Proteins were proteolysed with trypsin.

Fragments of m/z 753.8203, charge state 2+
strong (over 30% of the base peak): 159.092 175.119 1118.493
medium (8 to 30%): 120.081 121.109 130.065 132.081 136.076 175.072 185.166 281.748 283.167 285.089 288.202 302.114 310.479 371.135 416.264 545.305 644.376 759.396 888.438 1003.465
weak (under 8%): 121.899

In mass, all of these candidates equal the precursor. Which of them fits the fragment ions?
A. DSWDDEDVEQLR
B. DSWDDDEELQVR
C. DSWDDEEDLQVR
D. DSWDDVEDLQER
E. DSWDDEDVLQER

A, i.e. DSWDDEDVEQLR. Series b and y, matched ions: 9 for A, 5 for B, 5 for C, 5 for D and 7 for E.

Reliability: 0.99
Fragment matches: [(159.092, "imm. W"), (175.072, "a2+"), (175.119, "y1+"), (288.202, "y2+"), (302.114, "internal WD"), (371.135, "b3-H2O+"), (416.264, "y3+"), (545.305, "y4+"), (644.376, "y5+"), (759.396, "y6+"), (888.438, "y7+"), (1003.465, "y8+"), (1118.493, "y9+")]